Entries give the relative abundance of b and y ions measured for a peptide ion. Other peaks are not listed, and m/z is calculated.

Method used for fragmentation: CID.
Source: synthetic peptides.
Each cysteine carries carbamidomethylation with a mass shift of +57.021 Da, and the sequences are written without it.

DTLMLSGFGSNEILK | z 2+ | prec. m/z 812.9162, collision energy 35
260.20 ... 7 (y2), 330.17 ... 10 (b3), 373.28 ... 7 (y3), 461.21 ... 16 (b4),
502.32 ... 8 (y4), 574.29 ... 26 (b5), 582.82 ... 1 (y11 2+), 616.37 ... 17 (y5),
648.34 ... 12 (y12 2+), 661.32 ... 28 (b6), 703.40 ... 24 (y6), 704.88 ... 12 (y13 2+),
718.34 ... 15 (b7), 755.40 ... 2 (y14 2+), 760.42 ... 83 (y7), 865.41 ... 42 (b8),
907.49 ... 35 (y8), 922.43 ... 14 (b9), 964.51 ... 76 (y9), 1009.47 ... 9 (b10),
1051.54 ... 100 (y10), 1123.51 ... 5 (b11), 1164.63 ... 44 (y11), 1252.55 ... 12 (b12),
1295.67 ... 11 (y12), 1365.64 ... 20 (b13), 1478.72 ... 33 (b14)

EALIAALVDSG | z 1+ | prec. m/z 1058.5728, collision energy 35
498.29 ... 1 (b5), 561.29 ... 1 (y6), 569.33 ... 14 (b6), 632.33 ... 4 (y7),
682.41 ... 27 (b7), 745.41 ... 1 (y8), 781.48 ... 60 (b8), 858.49 ... 1 (y9),
896.51 ... 19 (b9), 983.54 ... 100 (b10)

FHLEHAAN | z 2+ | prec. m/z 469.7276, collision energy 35
204.10 ... 3 (y2), 275.14 ... 3 (y3), 285.13 ... 36 (b2), 332.66 ... 3 (b5 2+),
368.18 ... 26 (b6 2+), 396.19 ... 25 (y7 2+), 398.22 ... 9 (b3), 403.70 ... 100 (b7 2+),
412.19 ... 10 (y4), 527.26 ... 3 (b4), 541.24 ... 4 (y5), 654.32 ... 31 (y6),
664.32 ... 6 (b5), 735.36 ... 11 (b6), 791.38 ... 5 (y7), 806.39 ... 10 (b7)

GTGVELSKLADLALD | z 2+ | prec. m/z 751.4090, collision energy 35
247.13 ... 7 (y2), 315.17 ... 2 (b4), 318.17 ... 7 (y3), 431.25 ... 5 (y4),
444.21 ... 2 (b5), 529.81 ... 1 (y10 2+), 536.29 ... 3 (b11 2+), 546.28 ... 12 (y5),
557.29 ... 6 (b6), 592.83 ... 19 (b12 2+), 617.31 ... 6 (y6), 628.35 ... 99 (b13 2+),
644.33 ... 4 (b7), 684.89 ... 100 (b14 2+), 722.90 ... 3 (y14 2+), 730.40 ... 6 (y7),
772.42 ... 10 (b8), 858.49 ... 7 (y8), 885.50 ... 13 (b9), 945.53 ... 12 (y9),
956.54 ... 46 (b10), 1058.61 ... 6 (y10), 1071.57 ... 17 (b11), 1184.65 ... 35 (b12),
1187.65 ... 7 (y11), 1255.69 ... 36 (b13)

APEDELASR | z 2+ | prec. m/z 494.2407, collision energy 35
169.10 ... 3 (b2), 175.12 ... 3 (y1), 262.15 ... 5 (y2), 298.14 ... 3 (b3),
333.19 ... 11 (y3), 410.20 ... 2 (y7 2+), 413.17 ... 5 (b4), 446.27 ... 16 (y4),
458.72 ... 100 (y8 2+), 542.21 ... 3 (b5), 575.31 ... 20 (y5), 655.29 ... 3 (b6),
690.34 ... 16 (y6), 726.33 ... 2 (b7), 813.36 ... 1 (b8), 819.38 ... 17 (y7),
916.44 ... 1 (y8)